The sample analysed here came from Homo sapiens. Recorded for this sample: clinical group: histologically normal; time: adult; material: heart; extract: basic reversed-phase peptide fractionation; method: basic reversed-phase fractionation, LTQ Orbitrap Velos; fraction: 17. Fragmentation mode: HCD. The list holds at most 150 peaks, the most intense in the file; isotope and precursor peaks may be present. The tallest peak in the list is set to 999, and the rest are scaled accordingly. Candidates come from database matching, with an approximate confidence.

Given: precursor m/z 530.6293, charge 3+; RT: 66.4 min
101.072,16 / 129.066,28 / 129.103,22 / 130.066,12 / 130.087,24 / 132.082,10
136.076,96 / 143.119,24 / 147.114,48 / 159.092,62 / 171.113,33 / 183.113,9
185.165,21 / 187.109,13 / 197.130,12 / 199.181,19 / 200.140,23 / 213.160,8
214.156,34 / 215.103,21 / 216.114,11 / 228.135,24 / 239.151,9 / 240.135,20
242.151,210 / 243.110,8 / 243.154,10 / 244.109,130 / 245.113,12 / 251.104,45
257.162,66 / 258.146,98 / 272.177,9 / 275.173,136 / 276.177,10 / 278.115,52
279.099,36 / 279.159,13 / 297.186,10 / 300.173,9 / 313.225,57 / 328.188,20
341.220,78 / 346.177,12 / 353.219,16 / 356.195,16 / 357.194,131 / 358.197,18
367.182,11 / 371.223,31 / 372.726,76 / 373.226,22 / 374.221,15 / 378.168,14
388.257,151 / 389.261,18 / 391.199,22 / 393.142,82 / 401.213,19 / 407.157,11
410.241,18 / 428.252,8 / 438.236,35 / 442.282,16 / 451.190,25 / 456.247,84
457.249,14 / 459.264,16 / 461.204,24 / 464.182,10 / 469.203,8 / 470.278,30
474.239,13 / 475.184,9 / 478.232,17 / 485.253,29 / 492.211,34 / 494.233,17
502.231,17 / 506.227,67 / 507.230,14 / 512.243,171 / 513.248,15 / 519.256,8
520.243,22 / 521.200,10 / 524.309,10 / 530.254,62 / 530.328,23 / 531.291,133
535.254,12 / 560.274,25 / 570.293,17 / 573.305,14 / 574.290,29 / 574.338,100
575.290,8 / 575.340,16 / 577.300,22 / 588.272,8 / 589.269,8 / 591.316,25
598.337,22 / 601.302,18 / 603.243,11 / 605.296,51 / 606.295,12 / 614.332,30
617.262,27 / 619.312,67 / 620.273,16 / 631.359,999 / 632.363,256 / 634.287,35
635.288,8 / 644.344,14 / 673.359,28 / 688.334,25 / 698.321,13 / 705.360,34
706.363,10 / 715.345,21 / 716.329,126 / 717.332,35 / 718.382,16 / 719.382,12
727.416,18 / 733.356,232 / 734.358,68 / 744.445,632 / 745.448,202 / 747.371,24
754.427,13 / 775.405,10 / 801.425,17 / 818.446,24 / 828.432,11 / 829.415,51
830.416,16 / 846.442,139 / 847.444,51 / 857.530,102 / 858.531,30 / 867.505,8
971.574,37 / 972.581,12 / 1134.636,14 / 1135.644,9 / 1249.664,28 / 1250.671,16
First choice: AGIVDYNIIGWLQK, 0.99
Mods: none; Calculated monoisotopic mass: 1588.8613 Da; Mass error: +3.0 ppm; Explained intensity: 81%; Bond coverage: 12 of 13; Observed mass: 1588.866 Da
Fragment annotation:
101.072	a2
129.066	b2
129.103	y1-H2O
130.087	y1-NH3
136.076	imm. Y
143.119	int. GI-CO
147.114	y1
159.092	imm. W
171.113	int. GI
185.165	int. IV-CO
187.109	int. VD-CO
200.140	int. NI-CO
213.160	int. IV
214.156	a3
215.103	int. VD
216.114	int. GW-CO
228.135	int. NI
242.151	b3
243.154	b3 13C
244.109	int. GW
245.113	int. GW 13C
251.104	int. DY-CO
257.162	y2-H2O
258.146	y2-NH3
272.177	int. WL-CO
275.173	y2
276.177	y2 13C
278.115	int. YN
279.099	int. DY
279.159	y4-NH3²⁺
300.173	int. WL
313.225	a4
328.188	int. IVD
341.220	b4
357.194	int. IGW
358.197	int. IGW 13C
372.726	y6²⁺
373.226	y6²⁺ 13C
378.168	int. VDY
388.257	y3
389.261	y3 13C
391.199	int. YNI
393.142	int. DYN
428.252	a5
438.236	b5-H2O
456.247	b5
457.249	b5 13C
470.278	int. IIGW
485.253	int. GWLQ
492.211	int. VDYN
506.227	int. DYNI
507.230	int. DYNI 13C
574.338	y4
575.340	y4 13C
591.316	a6
601.302	b6-H2O
614.332	y5-NH3
619.312	b6
631.359	y5
632.363	y5 13C
705.360	a7
706.363	a7 13C
715.345	b7-H2O
716.329	b7-NH3
717.332	b7-NH3 13C
727.416	y6-NH3
733.356	b7
734.358	b7 13C
744.445	y6
745.448	y6 13C
818.446	a8
828.432	b8-H2O
829.415	b8-NH3
830.416	b8-NH3 13C
846.442	b8
847.444	b8 13C
857.530	y7
858.531	y7 13C
971.574	y8
972.581	y8 13C
1134.636	y9
1135.644	y9 13C
1249.664	y10
1250.671	y10 13C